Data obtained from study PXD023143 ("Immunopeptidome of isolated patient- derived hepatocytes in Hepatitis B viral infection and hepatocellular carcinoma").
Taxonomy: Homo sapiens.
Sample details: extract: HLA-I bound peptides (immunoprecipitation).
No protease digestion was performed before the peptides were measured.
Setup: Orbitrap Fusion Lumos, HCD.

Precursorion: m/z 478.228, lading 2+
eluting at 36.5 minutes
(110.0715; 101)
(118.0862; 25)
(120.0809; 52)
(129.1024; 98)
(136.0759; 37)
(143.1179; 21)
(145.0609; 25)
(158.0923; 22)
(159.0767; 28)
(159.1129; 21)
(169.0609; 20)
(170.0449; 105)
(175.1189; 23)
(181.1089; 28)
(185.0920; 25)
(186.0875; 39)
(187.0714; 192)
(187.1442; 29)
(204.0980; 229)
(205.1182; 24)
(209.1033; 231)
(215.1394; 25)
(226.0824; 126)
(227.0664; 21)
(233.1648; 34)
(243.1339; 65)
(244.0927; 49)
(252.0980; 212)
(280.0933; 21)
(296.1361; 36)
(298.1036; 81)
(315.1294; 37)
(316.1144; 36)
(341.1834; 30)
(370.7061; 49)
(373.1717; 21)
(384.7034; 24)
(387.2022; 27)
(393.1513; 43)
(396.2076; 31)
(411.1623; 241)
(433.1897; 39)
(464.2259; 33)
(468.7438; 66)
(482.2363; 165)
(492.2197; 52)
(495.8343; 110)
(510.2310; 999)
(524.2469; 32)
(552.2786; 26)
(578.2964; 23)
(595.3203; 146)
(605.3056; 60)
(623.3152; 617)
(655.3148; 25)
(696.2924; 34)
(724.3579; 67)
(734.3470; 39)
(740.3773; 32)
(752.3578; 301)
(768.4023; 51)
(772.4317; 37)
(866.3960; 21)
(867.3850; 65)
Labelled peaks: {"y2": 204.0980, "b2": 209.1033, "b3": 296.1361, "b4": 411.1623, "b5": 510.2310, "b6": 623.3152, "b7": 752.3578, "b8": 866.3960, "y2-H2O": 186.0875, "y2-NH3": 187.0714, "y3-H2O": 315.1294, "y3-NH3": 316.1144, "b4-H2O": 393.1513, "b5-H2O": 492.2197, "b6-H2O": 605.3056, "b7-H2O": 734.3470, "a2": 181.1089, "a5": 482.2363, "a6": 595.3203, "a7": 724.3579, "int(AS)": 159.0767, "int(LE-CO)": 215.1394, "int(EN-H2O)": 226.0824, "int(LE)": 243.1339, "int(EN)": 244.0927, "int(ASDV)": 373.1717, "Imm-H": 110.0715}
Interpretation: HASDVLENA [secure]
Formula: C39H62N12O16
Calculated mass: 954.4407 Da
Share of listed intensity explained: 71%
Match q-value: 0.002
Species: Homo sapiens